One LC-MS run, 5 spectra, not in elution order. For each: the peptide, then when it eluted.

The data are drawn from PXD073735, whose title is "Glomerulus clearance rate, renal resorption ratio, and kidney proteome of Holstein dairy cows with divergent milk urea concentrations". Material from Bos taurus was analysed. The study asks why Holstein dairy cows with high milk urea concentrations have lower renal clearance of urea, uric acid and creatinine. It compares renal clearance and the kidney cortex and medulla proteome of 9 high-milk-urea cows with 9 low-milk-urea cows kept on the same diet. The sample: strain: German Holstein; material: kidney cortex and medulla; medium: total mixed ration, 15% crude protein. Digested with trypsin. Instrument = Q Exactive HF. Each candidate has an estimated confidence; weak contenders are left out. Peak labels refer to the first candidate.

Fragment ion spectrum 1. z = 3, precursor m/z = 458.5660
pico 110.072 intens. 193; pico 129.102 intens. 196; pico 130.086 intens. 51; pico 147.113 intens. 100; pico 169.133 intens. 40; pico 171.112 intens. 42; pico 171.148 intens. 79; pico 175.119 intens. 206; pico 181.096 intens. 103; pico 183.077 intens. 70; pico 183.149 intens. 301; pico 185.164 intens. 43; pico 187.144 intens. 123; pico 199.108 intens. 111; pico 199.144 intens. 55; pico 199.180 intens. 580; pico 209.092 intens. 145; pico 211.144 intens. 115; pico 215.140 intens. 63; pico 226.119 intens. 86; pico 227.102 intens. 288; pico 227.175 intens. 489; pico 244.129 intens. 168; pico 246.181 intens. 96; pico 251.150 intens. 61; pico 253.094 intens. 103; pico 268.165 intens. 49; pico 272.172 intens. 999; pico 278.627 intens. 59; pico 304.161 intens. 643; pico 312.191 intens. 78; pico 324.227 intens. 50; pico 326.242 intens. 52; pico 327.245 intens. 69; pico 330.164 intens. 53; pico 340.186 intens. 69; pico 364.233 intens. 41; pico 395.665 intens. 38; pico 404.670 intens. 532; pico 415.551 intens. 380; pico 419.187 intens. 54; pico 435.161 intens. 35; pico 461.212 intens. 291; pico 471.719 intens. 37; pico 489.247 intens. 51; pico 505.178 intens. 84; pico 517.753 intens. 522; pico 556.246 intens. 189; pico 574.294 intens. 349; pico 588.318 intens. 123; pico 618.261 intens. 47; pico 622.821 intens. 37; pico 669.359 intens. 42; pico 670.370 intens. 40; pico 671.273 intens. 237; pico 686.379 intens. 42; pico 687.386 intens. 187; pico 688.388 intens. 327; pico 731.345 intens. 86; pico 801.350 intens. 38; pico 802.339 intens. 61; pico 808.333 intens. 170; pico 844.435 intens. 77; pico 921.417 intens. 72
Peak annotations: [(304.161, "y(2)"), (199.180, "internal-IL-CO"), (404.670, "y(6)++"), (517.753, "y(8)++"), (227.175, "internal-IL"), (415.551, "y(10)+++"), (574.294, "y(9)++"), (183.149, "internal-PI-CO"), (461.212, "y(7)++"), (227.102, "b(2)"), (671.273, "y(5)"), (175.119, "y(1)"), (110.072, "immonium H"), (556.246, "y(4)"), (808.333, "y(6)"), (209.092, "b(2)-H2O"), (211.144, "internal-PI"), (199.108, "a(2)"), (253.094, "internal-HD"), (505.178, "internal-HDHD"), (312.191, "a(3)"), (921.417, "y(7)"), (340.186, "b(3)"), (251.150, "internal-LH"), (278.627, "y(4)++"), (419.187, "y(3)"), (324.227, "internal-PIL"), (364.233, "internal-LLH"), (395.665, "y(6)-H2O++"), (622.821, "y(10)++")]
Call: (fo)-TPILLHDHDER [85%]; or another sequence or form [15%]
RT (min): 40.4

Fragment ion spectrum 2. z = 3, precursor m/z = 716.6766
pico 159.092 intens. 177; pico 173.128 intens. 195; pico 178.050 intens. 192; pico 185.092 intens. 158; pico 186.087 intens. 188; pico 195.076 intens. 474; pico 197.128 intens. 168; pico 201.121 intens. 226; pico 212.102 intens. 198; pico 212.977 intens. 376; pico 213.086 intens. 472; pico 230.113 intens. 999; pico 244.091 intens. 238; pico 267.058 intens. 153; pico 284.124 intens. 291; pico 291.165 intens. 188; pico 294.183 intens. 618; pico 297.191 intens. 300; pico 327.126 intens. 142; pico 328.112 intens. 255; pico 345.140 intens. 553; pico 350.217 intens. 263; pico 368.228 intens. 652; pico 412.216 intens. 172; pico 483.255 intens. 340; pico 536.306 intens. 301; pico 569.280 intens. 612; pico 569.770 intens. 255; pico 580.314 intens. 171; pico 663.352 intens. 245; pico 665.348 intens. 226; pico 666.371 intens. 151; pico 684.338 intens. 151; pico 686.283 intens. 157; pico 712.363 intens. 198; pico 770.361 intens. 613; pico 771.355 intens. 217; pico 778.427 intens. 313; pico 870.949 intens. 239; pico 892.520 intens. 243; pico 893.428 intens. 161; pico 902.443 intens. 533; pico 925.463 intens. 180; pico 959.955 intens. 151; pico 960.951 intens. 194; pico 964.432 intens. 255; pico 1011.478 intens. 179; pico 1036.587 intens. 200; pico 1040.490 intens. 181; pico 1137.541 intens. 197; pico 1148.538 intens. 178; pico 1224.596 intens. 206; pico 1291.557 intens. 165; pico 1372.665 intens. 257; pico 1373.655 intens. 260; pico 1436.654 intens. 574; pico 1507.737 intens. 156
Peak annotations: [(230.113, "b(2)"), (368.228, "internal-PAKA"), (294.183, "y(2)"), (569.280, "y(9)++"), (1436.654, "y(12)"), (345.140, "b(3)"), (902.443, "y(16)++"), (213.086, "b(2)-NH3"), (778.427, "y(6)"), (536.306, "y(4)"), (297.191, "internal-PAK"), (284.124, "internal-DPA"), (1372.665, "y(12)-CH4SO"), (328.112, "b(3)-NH3"), (244.091, "internal-QD"), (665.348, "y(5)"), (1224.596, "y(10)"), (212.102, "b(2)-H2O"), (712.363, "b(7)"), (1137.541, "y(9)"), (1040.490, "y(8)"), (925.463, "y(7)"), (1011.478, "b(10)"), (412.216, "internal-DPAK"), (893.428, "y(16)-H2O++"), (185.092, "internal-SP"), (959.955, "y(17)++"), (327.126, "b(3)-H2O")]
Call: TQDPAKAPN(deam)SPDM(ox)LEIEFK [95%]
RT (min): 51.8

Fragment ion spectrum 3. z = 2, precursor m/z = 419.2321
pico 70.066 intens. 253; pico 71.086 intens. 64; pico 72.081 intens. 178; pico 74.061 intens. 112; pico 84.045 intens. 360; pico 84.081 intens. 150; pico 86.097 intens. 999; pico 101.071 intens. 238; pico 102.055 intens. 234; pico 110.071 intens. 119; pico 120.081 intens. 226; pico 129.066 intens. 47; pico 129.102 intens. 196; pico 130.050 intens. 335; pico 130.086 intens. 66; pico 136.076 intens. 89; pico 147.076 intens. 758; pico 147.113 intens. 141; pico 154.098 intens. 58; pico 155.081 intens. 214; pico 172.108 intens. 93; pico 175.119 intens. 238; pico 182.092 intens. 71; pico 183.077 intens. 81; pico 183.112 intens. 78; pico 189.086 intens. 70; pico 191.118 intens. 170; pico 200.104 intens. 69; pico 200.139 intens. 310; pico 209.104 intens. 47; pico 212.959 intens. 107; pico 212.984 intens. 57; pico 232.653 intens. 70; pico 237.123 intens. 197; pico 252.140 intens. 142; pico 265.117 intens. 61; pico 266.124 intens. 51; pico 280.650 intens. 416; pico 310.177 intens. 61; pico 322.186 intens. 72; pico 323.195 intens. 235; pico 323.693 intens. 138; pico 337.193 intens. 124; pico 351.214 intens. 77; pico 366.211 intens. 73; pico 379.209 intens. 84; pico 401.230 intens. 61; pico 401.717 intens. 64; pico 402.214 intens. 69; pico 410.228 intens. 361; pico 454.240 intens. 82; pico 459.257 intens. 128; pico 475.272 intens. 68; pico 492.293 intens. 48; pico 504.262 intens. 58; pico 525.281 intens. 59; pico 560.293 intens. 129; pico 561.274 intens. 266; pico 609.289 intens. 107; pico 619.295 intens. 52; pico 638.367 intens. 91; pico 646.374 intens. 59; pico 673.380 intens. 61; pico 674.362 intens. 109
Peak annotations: [(86.097, "immonium L/I"), (147.076, "y(1)"), (280.650, "b(6)-H2O++"), (410.228, "prec-H2O++"), (84.045, "immonium Q-NH3"), (130.050, "y(1)-NH3"), (561.274, "b(6)-NH3"), (101.071, "a(1)"), (252.140, "b(5)-H2O++"), (560.293, "b(6)-H2O"), (337.193, "b(7)-H2O++"), (110.071, "immonium H"), (674.362, "b(7)-NH3"), (172.108, "a(2)"), (638.367, "y(6)"), (379.209, "internal-LAHG"), (454.240, "y(4)"), (183.077, "b(2)-NH3"), (366.211, "b(4)-H2O"), (322.186, "internal-LAH"), (182.092, "b(2)-H2O"), (200.104, "b(2)"), (673.380, "b(7)-H2O"), (525.281, "y(5)"), (504.262, "b(5)-NH3"), (266.124, "internal-AHG"), (209.104, "internal-AH"), (129.066, "y(1)-H2O")]
Call: QALAHGLQ [95%]
RT (min): 20.4

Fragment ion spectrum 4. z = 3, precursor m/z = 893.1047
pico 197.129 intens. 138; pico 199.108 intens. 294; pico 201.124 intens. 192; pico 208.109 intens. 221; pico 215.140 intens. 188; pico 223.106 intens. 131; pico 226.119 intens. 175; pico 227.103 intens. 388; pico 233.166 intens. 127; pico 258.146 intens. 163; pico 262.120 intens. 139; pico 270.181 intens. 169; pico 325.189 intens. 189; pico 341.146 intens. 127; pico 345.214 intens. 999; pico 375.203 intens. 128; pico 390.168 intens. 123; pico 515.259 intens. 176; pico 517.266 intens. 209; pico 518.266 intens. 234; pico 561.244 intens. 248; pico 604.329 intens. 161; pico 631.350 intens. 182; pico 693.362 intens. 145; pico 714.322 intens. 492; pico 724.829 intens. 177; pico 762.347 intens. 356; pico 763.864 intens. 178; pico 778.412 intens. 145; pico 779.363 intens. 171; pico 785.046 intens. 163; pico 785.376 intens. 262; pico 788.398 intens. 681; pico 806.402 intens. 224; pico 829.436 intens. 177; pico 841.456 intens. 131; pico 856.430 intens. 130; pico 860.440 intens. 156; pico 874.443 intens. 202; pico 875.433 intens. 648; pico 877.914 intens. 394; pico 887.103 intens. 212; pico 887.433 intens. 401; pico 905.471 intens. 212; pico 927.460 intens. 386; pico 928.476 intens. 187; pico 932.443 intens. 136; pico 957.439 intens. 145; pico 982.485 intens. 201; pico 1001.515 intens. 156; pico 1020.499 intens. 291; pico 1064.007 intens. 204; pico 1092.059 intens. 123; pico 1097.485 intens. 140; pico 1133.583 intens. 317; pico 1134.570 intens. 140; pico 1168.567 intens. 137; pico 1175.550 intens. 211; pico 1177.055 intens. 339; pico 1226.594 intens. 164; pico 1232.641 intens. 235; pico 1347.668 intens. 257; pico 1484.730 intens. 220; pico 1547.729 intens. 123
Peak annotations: [(788.398, "y(6)-H2O"), (714.322, "b(12)-H2O++"), (887.433, "prec-NH3+++"), (877.914, "b(15)-H2O++"), (227.103, "internal-PE"), (927.460, "b(16)-H2O++"), (1177.055, "y(19)++"), (1133.583, "y(9)"), (199.108, "internal-PE-CO"), (1020.499, "y(8)"), (785.376, "y(19)+++ isotope"), (1347.668, "y(11)"), (1232.641, "y(10)"), (806.402, "y(6)"), (208.109, "b(2)-H2O"), (1484.730, "y(12)"), (887.103, "prec-H2O+++"), (905.471, "y(7)"), (1175.550, "b(10)-H2O"), (1064.007, "y(17)++"), (982.485, "y(16)++"), (325.189, "b(3)"), (763.864, "b(13)-H2O++"), (226.119, "b(2)"), (1226.594, "y(20)++"), (785.046, "y(19)+++"), (258.146, "y(2)-H2O"), (604.329, "y(5)"), (957.439, "b(8)-H2O"), (262.120, "internal-FN"), (197.129, "internal-PV"), (390.168, "internal-PEY")]
Call: QPVPEYFNFAHDVLDVW(ox)SQLEK [90%]
RT (min): 80.0

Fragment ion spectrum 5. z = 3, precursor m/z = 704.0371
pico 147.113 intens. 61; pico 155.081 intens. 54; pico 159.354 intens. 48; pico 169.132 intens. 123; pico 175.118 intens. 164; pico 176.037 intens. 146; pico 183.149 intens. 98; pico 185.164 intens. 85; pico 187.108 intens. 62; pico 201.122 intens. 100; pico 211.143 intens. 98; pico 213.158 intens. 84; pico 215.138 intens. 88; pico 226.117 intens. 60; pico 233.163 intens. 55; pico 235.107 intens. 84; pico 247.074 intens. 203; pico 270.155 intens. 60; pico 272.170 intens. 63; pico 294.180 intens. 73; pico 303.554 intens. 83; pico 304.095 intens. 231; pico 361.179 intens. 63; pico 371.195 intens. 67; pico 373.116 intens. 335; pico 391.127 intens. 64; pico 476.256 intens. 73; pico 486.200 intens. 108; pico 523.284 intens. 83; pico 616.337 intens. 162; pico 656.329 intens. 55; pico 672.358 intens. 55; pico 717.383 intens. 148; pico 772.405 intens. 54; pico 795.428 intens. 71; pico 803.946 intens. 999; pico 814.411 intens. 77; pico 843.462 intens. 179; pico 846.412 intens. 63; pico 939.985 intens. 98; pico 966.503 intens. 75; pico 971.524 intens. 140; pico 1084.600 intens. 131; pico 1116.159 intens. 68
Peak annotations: [(803.946, "y(15)++"), (373.116, "b(4)-H2O"), (304.095, "b(3)"), (247.074, "b(2)"), (843.462, "y(8)"), (175.118, "y(1)"), (616.337, "y(6)"), (176.037, "b(1)"), (971.524, "y(9)"), (1084.600, "y(10)"), (486.200, "b(5)-H2O"), (201.122, "internal-SI"), (183.149, "internal-IP-CO"), (211.143, "internal-IP"), (523.284, "internal-PPSLQ"), (795.428, "y(15)-NH3++"), (391.127, "b(4)"), (361.179, "y(3)")]
Call: (fo)-M(ox)AGSIPPSLQLQNLAALGER [90%]
RT (min): 79.5